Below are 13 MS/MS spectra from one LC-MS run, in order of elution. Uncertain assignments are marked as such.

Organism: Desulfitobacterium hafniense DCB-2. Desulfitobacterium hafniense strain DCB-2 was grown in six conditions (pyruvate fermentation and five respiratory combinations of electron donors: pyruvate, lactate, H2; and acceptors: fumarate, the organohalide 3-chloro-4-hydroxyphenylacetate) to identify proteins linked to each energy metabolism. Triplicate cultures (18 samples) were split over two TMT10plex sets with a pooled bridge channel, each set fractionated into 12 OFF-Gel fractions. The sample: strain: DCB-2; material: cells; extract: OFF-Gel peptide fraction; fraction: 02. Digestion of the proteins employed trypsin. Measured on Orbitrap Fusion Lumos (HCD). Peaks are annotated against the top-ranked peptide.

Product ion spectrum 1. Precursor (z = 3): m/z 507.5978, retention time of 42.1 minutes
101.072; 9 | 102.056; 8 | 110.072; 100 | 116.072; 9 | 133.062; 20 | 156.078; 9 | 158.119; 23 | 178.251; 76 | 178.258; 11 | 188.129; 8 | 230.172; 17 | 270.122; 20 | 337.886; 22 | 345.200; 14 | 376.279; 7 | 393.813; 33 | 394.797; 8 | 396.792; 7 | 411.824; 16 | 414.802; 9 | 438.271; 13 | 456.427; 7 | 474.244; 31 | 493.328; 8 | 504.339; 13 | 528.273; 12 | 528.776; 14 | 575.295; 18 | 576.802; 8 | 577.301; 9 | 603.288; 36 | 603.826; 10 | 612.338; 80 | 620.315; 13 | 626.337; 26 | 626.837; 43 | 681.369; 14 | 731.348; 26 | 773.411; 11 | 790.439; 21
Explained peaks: 133.062: y1, 270.122: y2, 790.439: y7, 345.200: b1, 474.244: b2, 603.288: b3, 731.348: b4, 528.273: b7++, 576.802: b8++, 626.337: b9++, 773.411: y7-NH3, 575.295: a3, 101.072: immonium Q, 102.056: immonium E, 110.072: immonium H, 230.172: cleaved tag, 528.776: b7++ isotope, 577.301: b8++ isotope
Best candidate: [TMT6plex]-DEEQPARPVHN
How sure: high
Mods: a TMT 6/10/11-plex tag on the N-terminus | Backbone bonds with an ion: 8 of 10 | Neutral mass: 1519.772 Da | Cleavage: one end was not made by the enzyme

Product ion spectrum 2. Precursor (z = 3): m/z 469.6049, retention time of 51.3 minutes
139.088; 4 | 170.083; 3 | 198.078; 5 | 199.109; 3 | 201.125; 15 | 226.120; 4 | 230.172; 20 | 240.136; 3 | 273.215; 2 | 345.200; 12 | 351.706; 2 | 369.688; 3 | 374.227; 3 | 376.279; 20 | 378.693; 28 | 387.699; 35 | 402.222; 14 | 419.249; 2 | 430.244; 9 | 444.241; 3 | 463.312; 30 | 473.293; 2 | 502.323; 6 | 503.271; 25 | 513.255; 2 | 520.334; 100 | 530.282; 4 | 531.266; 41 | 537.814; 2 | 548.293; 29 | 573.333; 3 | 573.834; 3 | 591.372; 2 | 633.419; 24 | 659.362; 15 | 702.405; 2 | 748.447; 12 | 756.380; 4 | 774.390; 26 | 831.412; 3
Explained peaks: 376.279: y1, 463.312: y2, 520.334: y3, 633.419: y4, 748.447: y5, 659.362: b4, 774.390: b5, 387.699: b5++, 444.241: b6++, 502.323: y3-H2O, 756.380: b5-H2O, 378.693: b5-H2O++, 230.172: cleaved tag
Best candidate: DGEK[TMT6plex]DLGSK[TMT6plex]
How sure: high
Mods: a TMT 6/10/11-plex tag on K4 and a TMT 6/10/11-plex tag on K9 | Backbone bonds with an ion: 5 of 8 | Neutral mass: 1405.793 Da

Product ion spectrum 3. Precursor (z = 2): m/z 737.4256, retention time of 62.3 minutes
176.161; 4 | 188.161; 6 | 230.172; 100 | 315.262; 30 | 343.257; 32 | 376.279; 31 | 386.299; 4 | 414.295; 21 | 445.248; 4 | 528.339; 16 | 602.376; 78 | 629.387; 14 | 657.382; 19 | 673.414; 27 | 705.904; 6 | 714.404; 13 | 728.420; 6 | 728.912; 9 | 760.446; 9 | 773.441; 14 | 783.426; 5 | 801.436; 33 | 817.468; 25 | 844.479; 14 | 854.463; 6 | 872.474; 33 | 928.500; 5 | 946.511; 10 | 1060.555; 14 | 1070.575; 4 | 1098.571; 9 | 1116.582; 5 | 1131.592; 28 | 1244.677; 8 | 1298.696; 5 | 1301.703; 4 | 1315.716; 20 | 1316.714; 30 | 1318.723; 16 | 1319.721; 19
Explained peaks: 376.279: y1, 602.376: y3, 673.414: y4, 760.446: y5, 817.468: y6, 946.511: y7, 1060.555: y8, 1131.592: y9, 343.257: b1, 414.295: b2, 528.339: b3, 657.382: b4, 714.404: b5, 801.436: b6, 872.474: b7, 1098.571: b9, 928.500: y7-H2O, 783.426: b6-H2O, 854.463: b7-H2O, 315.262: a1, 386.299: a2, 629.387: a4, 773.441: a6, 844.479: a7, 1070.575: a9, 728.420: precursor-H2O++, 728.912: precursor-NH3++, 230.172: cleaved tag
Best candidate: [TMT6plex]-IANEGSAPEK[TMT6plex]
How sure: high
Mods: a TMT 6/10/11-plex tag on the N-terminus and a TMT 6/10/11-plex tag on K10 | Backbone bonds with an ion: 8 of 9 | Neutral mass: 1472.837 Da | Cleavage: one end was not made by the enzyme

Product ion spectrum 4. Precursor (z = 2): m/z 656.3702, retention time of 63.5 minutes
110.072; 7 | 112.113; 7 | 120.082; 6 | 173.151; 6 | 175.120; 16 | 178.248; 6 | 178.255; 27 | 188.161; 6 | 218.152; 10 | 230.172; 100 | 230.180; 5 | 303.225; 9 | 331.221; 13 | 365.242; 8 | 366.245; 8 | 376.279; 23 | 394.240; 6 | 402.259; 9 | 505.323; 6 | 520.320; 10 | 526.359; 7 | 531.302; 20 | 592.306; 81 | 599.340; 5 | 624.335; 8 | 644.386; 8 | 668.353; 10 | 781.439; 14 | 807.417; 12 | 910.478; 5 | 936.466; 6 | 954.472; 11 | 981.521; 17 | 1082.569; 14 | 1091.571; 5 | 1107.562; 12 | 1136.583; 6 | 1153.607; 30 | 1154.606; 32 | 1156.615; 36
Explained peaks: 376.279: y1, 505.323: y2, 668.353: y3, 781.439: y4, 910.478: y5, 981.521: y6, 331.221: b1, 402.259: b2, 531.302: b3, 644.386: b4, 807.417: b5, 936.466: b6, 303.225: a1, 230.172: cleaved tag
Best candidate: [TMT6plex]-TAEIM[Dioxidation]EK[TMT6plex]
How sure: fairly high
Mods: a TMT 6/10/11-plex tag on the N-terminus, dioxidation on M5 and a TMT 6/10/11-plex tag on K7 | Backbone bonds with an ion: 6 of 6 | Neutral mass: 1310.726 Da

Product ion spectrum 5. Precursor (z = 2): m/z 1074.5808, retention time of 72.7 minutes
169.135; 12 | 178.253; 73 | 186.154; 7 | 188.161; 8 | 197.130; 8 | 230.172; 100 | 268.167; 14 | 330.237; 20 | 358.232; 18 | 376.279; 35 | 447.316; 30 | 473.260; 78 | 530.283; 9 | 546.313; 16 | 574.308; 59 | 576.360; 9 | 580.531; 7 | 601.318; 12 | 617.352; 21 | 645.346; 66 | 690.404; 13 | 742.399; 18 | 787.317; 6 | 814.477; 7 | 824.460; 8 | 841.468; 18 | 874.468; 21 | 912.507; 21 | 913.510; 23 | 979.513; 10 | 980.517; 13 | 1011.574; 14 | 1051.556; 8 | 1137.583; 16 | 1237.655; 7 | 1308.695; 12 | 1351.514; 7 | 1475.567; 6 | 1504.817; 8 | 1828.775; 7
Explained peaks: 376.279: y1, 447.316: y2, 576.360: y3, 690.404: y4, 979.513: y6, 1137.583: y8, 358.232: b1, 473.260: b2, 574.308: b3, 645.346: b4, 742.399: b5, 841.468: b6, 912.507: b7, 1011.574: b8, 874.468: y5-H2O, 330.237: a1, 546.313: a3, 617.352: a4, 169.135: internal-PV-CO, 197.130: internal-PV, 268.167: internal-APV, 230.172: cleaved tag, 913.510: b7 isotope
Best candidate: [TMT6plex]-QDTAPVAVSASW[Oxidation]NEAK[TMT6plex]
How sure: medium
Neutral mass: 2147.147 Da

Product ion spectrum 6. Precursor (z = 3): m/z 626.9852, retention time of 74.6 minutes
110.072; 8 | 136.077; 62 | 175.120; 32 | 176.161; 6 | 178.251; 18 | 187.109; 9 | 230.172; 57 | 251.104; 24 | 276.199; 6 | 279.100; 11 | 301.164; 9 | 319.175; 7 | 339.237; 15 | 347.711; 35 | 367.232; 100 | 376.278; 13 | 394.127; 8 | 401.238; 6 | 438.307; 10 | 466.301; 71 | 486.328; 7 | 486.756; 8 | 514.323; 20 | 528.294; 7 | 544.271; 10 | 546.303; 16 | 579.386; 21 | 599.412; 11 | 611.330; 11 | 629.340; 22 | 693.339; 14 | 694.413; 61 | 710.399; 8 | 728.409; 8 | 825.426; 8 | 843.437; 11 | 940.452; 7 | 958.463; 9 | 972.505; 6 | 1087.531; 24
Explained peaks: 175.120: y1, 693.339: y5, 367.232: b1, 466.301: b2, 579.386: b3, 694.413: b4, 347.711: b4++, 972.505: b6, 486.756: b6++, 1087.531: b7, 544.271: b7++, 339.237: a1, 438.307: a2, 251.104: internal-DY-CO, 279.100: internal-DY, 394.127: internal-DYD, 110.072: immonium H, 136.077: immonium Y, 230.172: cleaved tag
Best candidate: [TMT6plex]-HVLDYDDVM[Dioxidation]NLQR
How sure: fairly high
Mods: a TMT 6/10/11-plex tag on the N-terminus and dioxidation on M9 | Backbone bonds with an ion: 8 of 12 | Neutral mass: 1877.934 Da

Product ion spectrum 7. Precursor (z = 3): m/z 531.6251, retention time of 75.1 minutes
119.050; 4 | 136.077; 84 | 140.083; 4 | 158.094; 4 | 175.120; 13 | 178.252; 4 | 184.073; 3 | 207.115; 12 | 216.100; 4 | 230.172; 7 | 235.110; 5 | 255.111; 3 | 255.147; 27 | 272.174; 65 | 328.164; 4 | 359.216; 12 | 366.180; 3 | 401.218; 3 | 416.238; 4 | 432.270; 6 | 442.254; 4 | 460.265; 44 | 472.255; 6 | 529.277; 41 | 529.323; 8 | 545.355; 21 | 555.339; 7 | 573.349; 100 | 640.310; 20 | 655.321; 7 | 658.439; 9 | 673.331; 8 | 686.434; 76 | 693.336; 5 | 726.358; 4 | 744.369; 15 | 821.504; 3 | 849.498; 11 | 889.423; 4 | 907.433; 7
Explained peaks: none made
Best candidate: not identified
Neutral mass: 1591.853 Da

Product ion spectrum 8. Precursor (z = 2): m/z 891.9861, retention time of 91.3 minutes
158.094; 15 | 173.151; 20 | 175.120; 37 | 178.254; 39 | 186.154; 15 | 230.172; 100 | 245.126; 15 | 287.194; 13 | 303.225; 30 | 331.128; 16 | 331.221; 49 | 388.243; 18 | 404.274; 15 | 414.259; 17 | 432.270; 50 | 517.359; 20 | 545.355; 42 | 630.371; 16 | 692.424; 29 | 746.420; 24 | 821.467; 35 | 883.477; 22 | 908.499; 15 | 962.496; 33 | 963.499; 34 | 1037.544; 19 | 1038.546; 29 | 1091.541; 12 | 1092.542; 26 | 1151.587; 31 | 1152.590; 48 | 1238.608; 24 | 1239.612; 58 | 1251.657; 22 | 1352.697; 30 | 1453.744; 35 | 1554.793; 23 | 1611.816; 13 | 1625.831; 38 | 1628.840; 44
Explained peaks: 175.120: y1, 746.420: y7, 962.496: y9, 1091.541: y10, 1238.608: y11, 331.221: b1, 432.270: b2, 545.355: b3, 692.424: b4, 821.467: b5, 908.499: b6, 1037.544: b7, 1151.587: b8, 158.094: y1-NH3, 245.126: y2-NH3, 414.259: b2-H2O, 303.225: a1, 404.274: a2, 517.359: a3, 883.477: precursor-NH3++, 331.128: internal-SEN, 230.172: cleaved tag, 963.499: y9 isotope
Best candidate: [TMT6plex]-TTIFESENVLASSR
How sure: high
Mods: a TMT 6/10/11-plex tag on the N-terminus | Backbone bonds with an ion: 9 of 13 | Neutral mass: 1781.958 Da | Cleavage: one end was not made by the enzyme

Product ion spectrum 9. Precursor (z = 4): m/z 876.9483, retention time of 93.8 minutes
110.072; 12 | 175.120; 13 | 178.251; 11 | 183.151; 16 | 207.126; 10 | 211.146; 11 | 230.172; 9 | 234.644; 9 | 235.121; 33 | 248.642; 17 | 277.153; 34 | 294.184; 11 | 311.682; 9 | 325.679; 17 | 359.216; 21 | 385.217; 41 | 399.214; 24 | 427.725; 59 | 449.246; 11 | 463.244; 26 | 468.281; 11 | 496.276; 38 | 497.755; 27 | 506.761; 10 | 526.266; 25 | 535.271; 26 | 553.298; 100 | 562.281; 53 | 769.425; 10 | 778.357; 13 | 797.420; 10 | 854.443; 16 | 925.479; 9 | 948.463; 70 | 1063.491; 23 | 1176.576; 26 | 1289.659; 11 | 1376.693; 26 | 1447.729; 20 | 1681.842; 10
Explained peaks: 175.120: y1, 562.281: y5, 778.357: y7, 948.463: y9, 1063.491: y10, 1176.576: y11, 1289.659: y12, 1376.693: y13, 1447.729: y14, 1681.842: y16, 359.216: b1, 496.276: b2, 248.642: b2++, 553.298: b3, 277.153: b3++, 325.679: b4++, 797.420: b5, 399.214: b5++, 854.443: b6, 427.725: b6++, 925.479: b7, 463.244: b7++, 506.761: b8++, 535.271: b9++, 497.755: b8-H2O++, 526.266: b9-H2O++, 468.281: a2, 769.425: a5, 183.151: internal-PL-CO, 207.126: internal-PH-CO, 211.146: internal-PL, 235.121: internal-PH, 110.072: immonium H, 230.172: cleaved tag
Best candidate: [TMT6plex]-EHGPFGASGVGEAPLTSPHASIIN[Deamidated]GITDAC[Carbamidomethyl]GVR
How sure: high
Mods: a TMT 6/10/11-plex tag on the N-terminus, deamidation on N24 and carbamidomethylation on C30 | Backbone bonds with an ion: 19 of 32 | Neutral mass: 3503.764 Da

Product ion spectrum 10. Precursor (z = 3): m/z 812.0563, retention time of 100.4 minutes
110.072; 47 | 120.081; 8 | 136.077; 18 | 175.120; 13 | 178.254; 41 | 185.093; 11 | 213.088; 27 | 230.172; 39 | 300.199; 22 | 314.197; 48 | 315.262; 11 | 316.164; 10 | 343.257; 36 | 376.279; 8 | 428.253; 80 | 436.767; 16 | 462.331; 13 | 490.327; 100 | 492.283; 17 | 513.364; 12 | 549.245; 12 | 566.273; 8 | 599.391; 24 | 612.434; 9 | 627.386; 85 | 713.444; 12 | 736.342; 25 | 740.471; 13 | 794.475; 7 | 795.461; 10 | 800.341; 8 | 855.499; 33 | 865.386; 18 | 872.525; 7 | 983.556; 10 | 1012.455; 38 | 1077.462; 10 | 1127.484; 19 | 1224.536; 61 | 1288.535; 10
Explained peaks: 175.120: y1, 566.273: y4, 800.341: y6, 1288.535: y10, 343.257: b1, 490.327: b2, 627.386: b3, 314.197: b3++, 740.471: b4, 855.499: b5, 428.253: b5++, 983.556: b6, 492.283: b6++, 549.245: y4-NH3, 736.342: y6-CH4SO, 865.386: y7-CH4SO, 1012.455: y8-CH4SO, 1127.484: y9-CH4SO, 1224.536: y10-CH4SO, 315.262: a1, 462.331: a2, 599.391: a3, 185.093: internal-PD-CO, 213.088: internal-PD, 110.072: immonium H, 120.081: immonium F, 136.077: immonium Y, 230.172: cleaved tag
Best candidate: [TMT6plex]-LFHIDQYPDFESM[Oxidation]W[Trp->Kynurenin]NSR
How sure: fairly high
Mods: a TMT 6/10/11-plex tag on the N-terminus, oxidation on M13 and oxidation to kynurenine on W14 | Backbone bonds with an ion: 10 of 16 | Neutral mass: 2433.147 Da

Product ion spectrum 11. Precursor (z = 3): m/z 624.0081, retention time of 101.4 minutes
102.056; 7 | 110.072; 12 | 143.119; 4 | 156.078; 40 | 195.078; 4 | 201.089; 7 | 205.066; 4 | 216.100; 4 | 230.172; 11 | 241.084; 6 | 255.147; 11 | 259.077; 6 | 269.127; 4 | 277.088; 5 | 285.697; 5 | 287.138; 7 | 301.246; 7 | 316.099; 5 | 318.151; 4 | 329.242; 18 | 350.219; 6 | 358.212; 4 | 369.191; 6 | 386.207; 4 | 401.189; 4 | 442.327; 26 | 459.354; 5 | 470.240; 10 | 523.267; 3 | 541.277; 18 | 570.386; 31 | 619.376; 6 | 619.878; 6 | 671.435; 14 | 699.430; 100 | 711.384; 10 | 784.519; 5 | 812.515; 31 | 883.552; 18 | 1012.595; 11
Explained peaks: 156.078: y1, 255.147: y2, 369.191: y3, 470.240: y4, 541.277: y5, 711.384: y7, 329.242: b1, 442.327: b2, 570.386: b3, 699.430: b4, 812.515: b5, 883.552: b6, 1012.595: b7, 523.267: y5-H2O, 301.246: a1, 671.435: a4, 784.519: a5, 201.089: internal-AE, 205.066: internal-M[Oxidation]G, 216.100: internal-TN, 259.077: internal-EM[Oxidation]-H2O, 269.127: internal-ATN-H2O, 277.088: internal-EM[Oxidation], 287.138: internal-ATN, 318.151: internal-M[Oxidation]GI, 386.207: internal-ATNV, 102.056: immonium E, 110.072: immonium H, 230.172: cleaved tag
Best candidate: [TMT6plex]-VIQELAEM[Oxidation]GIATNVH
How sure: high
Mods: a TMT 6/10/11-plex tag on the N-terminus and oxidation on M8 | Backbone bonds with an ion: 13 of 14 | Neutral mass: 1869.002 Da | Cleavage: one end was not made by the enzyme

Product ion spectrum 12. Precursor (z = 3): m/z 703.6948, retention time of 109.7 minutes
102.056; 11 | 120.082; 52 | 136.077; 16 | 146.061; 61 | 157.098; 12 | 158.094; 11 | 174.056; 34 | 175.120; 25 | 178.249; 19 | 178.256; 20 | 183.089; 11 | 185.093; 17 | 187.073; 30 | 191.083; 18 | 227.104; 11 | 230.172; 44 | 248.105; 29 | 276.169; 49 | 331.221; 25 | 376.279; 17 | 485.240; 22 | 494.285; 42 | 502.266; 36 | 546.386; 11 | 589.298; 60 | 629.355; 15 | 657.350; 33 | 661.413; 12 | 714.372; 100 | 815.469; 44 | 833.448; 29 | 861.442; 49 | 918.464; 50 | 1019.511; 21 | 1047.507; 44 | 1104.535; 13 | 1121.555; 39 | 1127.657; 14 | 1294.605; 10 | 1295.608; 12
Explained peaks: 175.120: y1, 276.169: y2, 502.266: y4, 589.298: y5, 815.469: y7, 331.221: b1, 494.285: b2, 657.350: b3, 714.372: b4, 861.442: b5, 918.464: b6, 1047.507: b7, 1104.535: b8, 1294.605: b9, 158.094: y1-NH3, 485.240: y4-NH3, 629.355: a3, 833.448: a5, 1019.511: a7, 157.098: internal-SP-CO, 185.093: internal-SP, 187.073: internal-GE, 227.104: internal-PE, 248.105: internal-GW[Trp->Kynurenin], 102.056: immonium E, 120.082: immonium F, 136.077: immonium Y, 230.172: cleaved tag, 1295.608: b9 isotope
Best candidate: [TMT6plex]-TYYGFGEGW[Trp->Kynurenin]ILSPETR
How sure: fairly high
Mods: a TMT 6/10/11-plex tag on the N-terminus and oxidation to kynurenine on W9 | Backbone bonds with an ion: 13 of 15 | Neutral mass: 2108.063 Da

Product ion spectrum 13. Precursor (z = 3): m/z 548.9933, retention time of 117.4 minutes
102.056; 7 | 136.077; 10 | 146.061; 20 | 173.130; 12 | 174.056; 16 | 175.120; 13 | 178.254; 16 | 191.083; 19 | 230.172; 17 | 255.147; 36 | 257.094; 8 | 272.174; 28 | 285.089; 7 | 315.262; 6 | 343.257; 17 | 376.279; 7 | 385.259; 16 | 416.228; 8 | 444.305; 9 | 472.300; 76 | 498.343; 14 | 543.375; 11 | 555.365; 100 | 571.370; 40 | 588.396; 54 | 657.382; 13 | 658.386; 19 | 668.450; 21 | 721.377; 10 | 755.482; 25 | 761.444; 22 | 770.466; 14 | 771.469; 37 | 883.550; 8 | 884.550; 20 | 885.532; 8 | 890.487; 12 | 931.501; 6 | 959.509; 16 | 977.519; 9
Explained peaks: 175.120: y1, 272.174: y2, 385.259: y3, 498.343: y4, 555.365: y5, 668.450: y6, 755.482: y7, 343.257: b1, 472.300: b2, 571.370: b3, 761.444: b4, 890.487: b5, 977.519: b6, 255.147: y2-NH3, 959.509: b6-H2O, 315.262: a1, 444.305: a2, 543.375: a3, 102.056: immonium E, 230.172: cleaved tag
Best candidate: [TMT6plex]-LEVW[Trp->Kynurenin]ESLGIIPR
How sure: fairly high
Mods: a TMT 6/10/11-plex tag on the N-terminus and oxidation to kynurenine on W4 | Backbone bonds with an ion: 11 of 11 | Neutral mass: 1643.958 Da